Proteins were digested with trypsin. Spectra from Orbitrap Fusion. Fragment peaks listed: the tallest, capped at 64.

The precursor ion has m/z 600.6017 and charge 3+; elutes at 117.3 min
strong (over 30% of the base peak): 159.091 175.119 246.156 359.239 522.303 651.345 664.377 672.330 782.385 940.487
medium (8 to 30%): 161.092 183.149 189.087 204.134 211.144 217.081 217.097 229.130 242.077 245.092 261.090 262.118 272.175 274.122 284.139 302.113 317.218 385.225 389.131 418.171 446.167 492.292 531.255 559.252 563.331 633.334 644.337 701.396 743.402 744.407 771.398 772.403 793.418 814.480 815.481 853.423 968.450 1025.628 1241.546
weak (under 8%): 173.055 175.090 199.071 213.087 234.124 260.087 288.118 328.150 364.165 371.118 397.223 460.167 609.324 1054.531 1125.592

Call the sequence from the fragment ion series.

The precursor's neutral mass is 1798.783 Da, given m/z 600.6017 and charge 3+.

Take water plus a proton (19.018) as the start and read the y series from the C-terminus:
y1 175.119: +156.101 = R
y2 246.156: +71.037 = A
y3 359.239: +113.083 = L/I
y4 522.303: +163.064 = Y
y5 651.345: +129.042 = E
y6 782.385: +131.040 = M
y7 853.423: +71.038 = A
y8 968.450: +115.027 = D
y? 1241.546: +273.096 = a gap that could be C(+57.02) + L/I, or S + W
MH+ - last y ion: 558.24 = a gap (residues unknown)

b series, read from the N-terminus, beginning at a proton (1.007):
b? 260.087: +259.080 = a gap that could be C(+57.02) + V, or M + Q
b? 446.167: +186.080 = W
b? 559.252: +113.085 = L/I

Combined: (259.080 Da)WL(273.096 Da)DAMEYLAR. These steps give only the mass of each gap. Each L may be isoleucine.

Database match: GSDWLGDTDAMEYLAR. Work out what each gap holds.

GSD weighs 259.080, for the gap of 259.080.
GDT weighs 273.096, for the gap of 273.096.
The peptide's calculated mass is 1798.783 Da.

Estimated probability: 99%
Assignments: 159.091 imm. W, 173.055 int(GD), 175.119 y1, 189.087 int(DT-CO), 199.071 int(DT-H2O), 217.081 int(DT), 229.130 y2-NH3, 242.077 b3-H2O, 246.156 y2, 260.087 b3, 261.090 int(ME), 288.118 int(TDA), 302.113 int(DW), 359.239 y3, 389.131 int(GDTD), 418.171 a4, 446.167 b4, 522.303 y4, 531.255 a5, 559.252 b5, 633.334 y5-H2O, 651.345 y5, 782.385 y6, 853.423 y7, 968.450 y8, 1241.546 y11
Likely interfering peptide: RIDGTEVPLLTPWIGK (3+), giving 204.134 y2, 317.218 y3, 672.330 b6, 701.396 y6, 771.398 b7, 814.480 y7